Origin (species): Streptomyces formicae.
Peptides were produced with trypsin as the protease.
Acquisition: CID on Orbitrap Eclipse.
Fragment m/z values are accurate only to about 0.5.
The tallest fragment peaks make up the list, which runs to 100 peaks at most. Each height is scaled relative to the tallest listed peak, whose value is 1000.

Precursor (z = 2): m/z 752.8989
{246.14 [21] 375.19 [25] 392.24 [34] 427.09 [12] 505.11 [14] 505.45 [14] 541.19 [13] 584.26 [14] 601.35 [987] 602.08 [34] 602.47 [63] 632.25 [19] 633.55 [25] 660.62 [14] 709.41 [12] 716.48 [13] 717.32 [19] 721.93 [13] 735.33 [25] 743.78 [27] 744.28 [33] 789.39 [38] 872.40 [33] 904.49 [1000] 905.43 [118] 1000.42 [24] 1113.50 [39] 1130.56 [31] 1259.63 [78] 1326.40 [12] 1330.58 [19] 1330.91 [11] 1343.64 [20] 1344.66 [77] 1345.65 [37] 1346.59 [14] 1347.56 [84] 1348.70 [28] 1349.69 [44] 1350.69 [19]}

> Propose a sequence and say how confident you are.
(+304.21)-SIQGVDPEEAR (99%)

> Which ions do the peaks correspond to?
246.14: y2, 375.19: y3, 601.35: y5, 872.40: y8, 1000.42: y9, 392.24: b1, 633.55: b3, 789.39: b5, 904.49: b6, 1130.56: b8, 1259.63: b9, 743.78: prec-H2O^2+, 905.43: b6 iso1

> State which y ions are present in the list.
y2, y3, y5, y8 and y9.